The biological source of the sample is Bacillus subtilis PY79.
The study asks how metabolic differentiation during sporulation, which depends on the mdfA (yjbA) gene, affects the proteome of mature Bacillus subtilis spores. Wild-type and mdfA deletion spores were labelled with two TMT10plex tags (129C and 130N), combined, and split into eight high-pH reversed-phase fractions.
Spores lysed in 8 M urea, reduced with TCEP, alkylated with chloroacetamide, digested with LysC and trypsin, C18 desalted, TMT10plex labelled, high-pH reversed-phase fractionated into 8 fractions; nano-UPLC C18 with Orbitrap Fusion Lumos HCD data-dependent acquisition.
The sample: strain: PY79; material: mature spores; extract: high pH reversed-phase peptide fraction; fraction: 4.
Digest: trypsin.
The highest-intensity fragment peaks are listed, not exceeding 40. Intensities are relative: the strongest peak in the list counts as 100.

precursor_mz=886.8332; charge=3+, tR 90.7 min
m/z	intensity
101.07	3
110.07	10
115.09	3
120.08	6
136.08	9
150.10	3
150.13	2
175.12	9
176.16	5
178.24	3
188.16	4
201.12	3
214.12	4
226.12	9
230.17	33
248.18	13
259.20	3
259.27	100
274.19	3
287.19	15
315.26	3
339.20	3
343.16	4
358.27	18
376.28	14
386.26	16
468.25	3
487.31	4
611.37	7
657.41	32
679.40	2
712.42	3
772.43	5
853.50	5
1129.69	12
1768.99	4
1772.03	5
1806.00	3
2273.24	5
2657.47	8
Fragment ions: Q immonium at 101.07 | F immonium at 120.08 | y1 at 175.12 | tag ion at 230.17 | a1 at 259.20 | y2 at 274.19 | b1 at 287.19 | internal PQI at 339.20 | a2 at 358.27 | b2 at 386.26 | internal PQIE at 468.25 | b4 at 611.37 | y6 at 657.41 | y10++ at 679.40 | y7 at 772.43 | b6 at 853.50 | y8 at 1129.69 | y14 at 1806.00 | y18 at 2273.24
Best candidate: [TMT6plex]-GVPQIEVSFDIDK[TMT6plex]N[Deamidated]GIVNVR
How sure: secure
Precursor error: -0.6 ppm; Explained intensity: 46%; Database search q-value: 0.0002; Organism: Bacillus subtilis; Residues whose order the peaks leave open: P3-Q4, I5-E6, V7-D10, I11-D12, G15-N18